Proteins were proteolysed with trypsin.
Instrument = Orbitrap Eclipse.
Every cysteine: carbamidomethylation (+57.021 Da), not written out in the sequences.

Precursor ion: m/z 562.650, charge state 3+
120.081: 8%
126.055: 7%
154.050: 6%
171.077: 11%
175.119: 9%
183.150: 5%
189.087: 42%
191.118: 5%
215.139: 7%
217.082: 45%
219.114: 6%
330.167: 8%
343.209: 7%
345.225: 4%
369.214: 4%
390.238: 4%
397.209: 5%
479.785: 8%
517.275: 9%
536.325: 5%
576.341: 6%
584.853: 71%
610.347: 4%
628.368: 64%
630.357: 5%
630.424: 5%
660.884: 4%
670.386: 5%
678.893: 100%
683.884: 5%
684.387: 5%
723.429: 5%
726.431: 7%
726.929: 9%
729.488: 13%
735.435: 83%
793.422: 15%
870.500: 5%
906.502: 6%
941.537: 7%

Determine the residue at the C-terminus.
Residue: arginine (R).

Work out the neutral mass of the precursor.
First m/z − 1.00728, then × 3: 1684.928 Da.

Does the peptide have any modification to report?
No modifications to list.

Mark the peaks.
175.119: y1 +R, 343.209: y3 +PA, 479.785: y8^2+, 536.325: y9^2+ +L, 584.853: y10^2+ +P, 628.368: y11^2+ +S, 678.893: y12^2+ +T, 735.435: y13^2+ +L, 217.082: b2 +SE, 330.167: b3 +L, 610.347: y5-NH3, 723.429: y6-NH3, 870.500: y7-NH3, 941.537: y8-NH3, 576.341: y10-NH3^2+, 726.431: y13-H2O^2+, 189.087: a2, 215.139: internal LT, 369.214: internal SPLA, 120.081: immonium F, 726.929: y13-H2O^2+ M+1

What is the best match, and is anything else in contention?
{"SELTSPLAFLQRPAR": "99%"}
Another precursor seems to contribute: FAIYLGDLGR (2+), giving 219.114: b2, 345.225: y3, 517.275: y5, 630.357: y6, 793.422: y7, 906.502: y8